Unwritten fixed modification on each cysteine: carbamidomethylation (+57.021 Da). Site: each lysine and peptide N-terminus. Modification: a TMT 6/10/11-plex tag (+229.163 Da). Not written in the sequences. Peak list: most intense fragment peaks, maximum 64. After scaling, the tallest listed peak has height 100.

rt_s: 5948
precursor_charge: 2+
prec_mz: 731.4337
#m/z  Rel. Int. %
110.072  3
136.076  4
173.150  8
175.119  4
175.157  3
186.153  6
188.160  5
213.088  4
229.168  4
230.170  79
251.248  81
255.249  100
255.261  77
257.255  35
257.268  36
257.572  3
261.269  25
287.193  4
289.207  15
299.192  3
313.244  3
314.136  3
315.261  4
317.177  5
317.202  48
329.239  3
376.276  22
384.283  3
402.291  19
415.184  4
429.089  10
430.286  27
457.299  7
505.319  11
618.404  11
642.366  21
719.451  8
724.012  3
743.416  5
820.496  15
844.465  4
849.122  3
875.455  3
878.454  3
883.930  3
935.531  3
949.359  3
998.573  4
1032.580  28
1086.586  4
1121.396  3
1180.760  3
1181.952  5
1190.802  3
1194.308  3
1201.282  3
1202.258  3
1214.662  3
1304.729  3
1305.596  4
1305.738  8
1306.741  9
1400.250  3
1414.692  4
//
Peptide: SLPDTTLEK
Posterior probability: 0.99
Formula: C59[13C]8H114N12[15N]2O21 | Theoretical neutral mass: 1460.8492 Da | Mass error: +2.5 ppm | Bond coverage: 8 of 8 | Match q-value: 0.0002 | From protein: Apolipoprotein D (A0A3Q2E7T3) | Protein positions: 151-159 | Taxon: Cyprinodon variegatus | Stretches of unproven order: none
Assigned peaks: 376.28: y1; 505.32: y2; 618.40: y3; 719.45: y4; 820.50: y5; 935.53: y6; 1032.58: y7; 317.20: b1; 430.29: b2; 642.37: b4; 743.42: b5; 844.47: b6; 1086.59: b8; 289.21: a1; 402.29: a2; 314.14: int(PDT); 415.18: int(PDTT); 230.17: whole tag

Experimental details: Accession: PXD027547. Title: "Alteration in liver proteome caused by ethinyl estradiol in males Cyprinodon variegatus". Organism: Cyprinodon variegatus. Proteins were digested with trypsin. Which instrument? LTQ Orbitrap Elite.